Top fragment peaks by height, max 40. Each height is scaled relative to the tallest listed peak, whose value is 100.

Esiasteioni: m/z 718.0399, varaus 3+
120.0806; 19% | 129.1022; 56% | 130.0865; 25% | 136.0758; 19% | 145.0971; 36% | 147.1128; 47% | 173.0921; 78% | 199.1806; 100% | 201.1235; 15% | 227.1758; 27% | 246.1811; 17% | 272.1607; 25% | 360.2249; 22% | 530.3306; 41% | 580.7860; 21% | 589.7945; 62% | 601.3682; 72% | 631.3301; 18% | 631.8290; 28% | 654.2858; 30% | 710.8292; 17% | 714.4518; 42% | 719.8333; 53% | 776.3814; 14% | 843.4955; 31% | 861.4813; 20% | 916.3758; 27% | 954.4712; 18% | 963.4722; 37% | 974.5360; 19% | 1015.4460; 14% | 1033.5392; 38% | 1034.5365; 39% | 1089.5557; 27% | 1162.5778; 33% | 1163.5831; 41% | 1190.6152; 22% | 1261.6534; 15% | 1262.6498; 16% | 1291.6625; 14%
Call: LLGTHTTHTTDMEIAGLNVK, 99%
Molecular formula: C92H154N26O31S
Calculated monoisotopic mass: 2151.0994 Da
Source protein: Vitellogenin domain-containing protein (pum2, A0A8C4GTF6)
Location: 1786-1805
Taxon: Dicentrarchus labrax
Ions assigned: a_2 (199.1806), y_6 (601.3682), b_11++ (589.7945), y_1-H2O (129.1022), b_13++ (719.8333), y_1 (147.1128), y_7 (714.4518), y_5 (530.3306), y_18++ (963.4722), y_8 (843.4955), y_10 (1089.5557), b_2 (227.1758), internal-LGT (272.1607), y_1-NH3 (130.0865), y_11 (1190.6152), y_3 (360.2249), b_11-H2O++ (580.7860), y_9 (974.5360), y_18-H2O++ (954.4712), b_13-H2O++ (710.8292), y_2 (246.1811), b_14++ (776.3814), y_12 (1291.6625)

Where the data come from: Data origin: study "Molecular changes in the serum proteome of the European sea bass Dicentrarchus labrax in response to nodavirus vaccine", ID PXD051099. Organism(s): Dicentrarchus labrax. Conditions of this sample: material: blood serum. Proteolysis was carried out with trypsin. What were the spectra measured on? Orbitrap Exploris 480.